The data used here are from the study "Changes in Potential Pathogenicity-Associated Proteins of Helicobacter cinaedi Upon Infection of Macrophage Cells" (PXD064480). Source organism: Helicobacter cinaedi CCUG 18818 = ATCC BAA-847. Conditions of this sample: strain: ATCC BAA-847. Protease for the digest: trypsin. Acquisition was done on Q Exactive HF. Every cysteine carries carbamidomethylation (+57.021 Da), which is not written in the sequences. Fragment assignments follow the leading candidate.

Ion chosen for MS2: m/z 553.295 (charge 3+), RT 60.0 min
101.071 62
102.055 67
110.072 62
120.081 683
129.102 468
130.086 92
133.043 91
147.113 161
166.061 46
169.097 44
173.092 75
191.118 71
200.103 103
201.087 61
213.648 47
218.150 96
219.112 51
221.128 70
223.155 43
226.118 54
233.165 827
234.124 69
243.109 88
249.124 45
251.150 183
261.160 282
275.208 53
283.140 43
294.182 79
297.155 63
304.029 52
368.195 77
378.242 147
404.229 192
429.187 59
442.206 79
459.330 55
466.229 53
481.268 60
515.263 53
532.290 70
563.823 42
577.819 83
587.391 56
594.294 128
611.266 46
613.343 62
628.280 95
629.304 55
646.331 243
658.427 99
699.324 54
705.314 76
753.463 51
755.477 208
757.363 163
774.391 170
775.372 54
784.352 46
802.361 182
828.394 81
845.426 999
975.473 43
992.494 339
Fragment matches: 147.113 y1 +K, 275.208 y2 +K, 459.330 y4 +AL, 587.391 y5 +Q, 658.427 y6 +A, 755.477 y7 +P, 378.242 y7++, 251.150 b2 +LH, 802.361 b7, 129.102 y1-H2O, 130.086 y1-NH3, 784.352 b7-H2O, 223.155 a2, 297.155 internal PAQ, 368.195 internal PAQA, 101.071 imm Q, 110.072 imm H, 120.081 imm F
Matches:
1) LHTFMGDTPAQALKK | 99%
Chemical formula: C74H120N20O21S; Intensity explained: 32%; Backbone bonds with an ion: 8 of 14; Observed mass: 1656.863 Da